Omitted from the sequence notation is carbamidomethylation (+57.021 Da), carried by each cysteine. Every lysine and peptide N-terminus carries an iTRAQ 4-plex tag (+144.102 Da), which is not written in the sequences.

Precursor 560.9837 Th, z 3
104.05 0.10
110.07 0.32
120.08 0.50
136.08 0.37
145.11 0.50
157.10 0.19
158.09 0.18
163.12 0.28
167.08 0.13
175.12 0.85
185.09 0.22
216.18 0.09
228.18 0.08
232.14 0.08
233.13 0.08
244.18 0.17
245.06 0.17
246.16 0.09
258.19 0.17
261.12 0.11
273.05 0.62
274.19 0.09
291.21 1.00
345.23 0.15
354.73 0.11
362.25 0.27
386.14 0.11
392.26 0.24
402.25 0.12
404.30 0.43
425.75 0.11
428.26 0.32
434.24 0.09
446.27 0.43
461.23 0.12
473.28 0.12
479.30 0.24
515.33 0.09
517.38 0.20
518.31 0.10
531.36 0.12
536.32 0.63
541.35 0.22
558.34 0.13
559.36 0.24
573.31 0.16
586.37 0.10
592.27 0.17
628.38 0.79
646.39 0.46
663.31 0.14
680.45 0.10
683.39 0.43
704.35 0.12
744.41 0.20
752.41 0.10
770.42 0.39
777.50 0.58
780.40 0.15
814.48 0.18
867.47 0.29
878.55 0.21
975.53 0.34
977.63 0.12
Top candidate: LSTISPAPSFGSTK (0.99)
Modifications: only the fixed ones
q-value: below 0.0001
Protein match: Selenoprotein V (Selenov, A0ACD6B597)
Residues: 217-230
Species: Mus musculus
Neutral mass: 1679.929 Da
Residues whose order the peaks leave open: P6-A7
Ions assigned:
104.05 0.10 ?
110.07 0.32 ?
120.08 0.50 imm(F)
136.08 0.37 ?
145.11 0.50 tag ion
157.10 0.19 int. SP-CO
158.09 0.18 ?
163.12 0.28 ?
167.08 0.13 int. SP-H2O
175.12 0.85 ?
185.09 0.22 int. SP
216.18 0.09 ?
228.18 0.08 ?
232.14 0.08 ?
233.13 0.08 ?
244.18 0.17 ?
245.06 0.17 ?
246.16 0.09 ?
258.19 0.17 b1
261.12 0.11 ?
273.05 0.62 ?
274.19 0.09 y1-NH3
291.21 1.00 y1
345.23 0.15 b2
354.73 0.11 ?
362.25 0.27 ?
386.14 0.11 ?
392.26 0.24 y2
402.25 0.12 ?
404.30 0.43 ?
425.75 0.11 ?
428.26 0.32 b3-H2O
434.24 0.09 y7++
446.27 0.43 b3
461.23 0.12 ?
473.28 0.12 ?
479.30 0.24 y3
515.33 0.09 ?
517.38 0.20 ?
518.31 0.10 y4-H2O
531.36 0.12 a4
536.32 0.63 y4
541.35 0.22 b4-H2O
558.34 0.13 ?
559.36 0.24 b4
573.31 0.16 ?
586.37 0.10 ?
592.27 0.17 ?
628.38 0.79 b5-H2O
646.39 0.46 b5
663.31 0.14 ?
680.45 0.10 ?
683.39 0.43 y5
704.35 0.12 ?
744.41 0.20 ?
752.41 0.10 y6-H2O
770.42 0.39 y6
777.50 0.58 ?
780.40 0.15 ?
814.48 0.18 b7
867.47 0.29 y7
878.55 0.21 ?
975.53 0.34 ?
977.63 0.12 ?

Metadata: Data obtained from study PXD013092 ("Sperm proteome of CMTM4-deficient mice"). Sampled organism(s): Mus musculus. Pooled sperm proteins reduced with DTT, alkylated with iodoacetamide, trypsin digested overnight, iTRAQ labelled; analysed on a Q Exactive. The sample: material: sperm; itraq mix: Cmtm4 knockout and wild type. Proteins were subjected to digestion with trypsin. MS instrument: Q Exactive.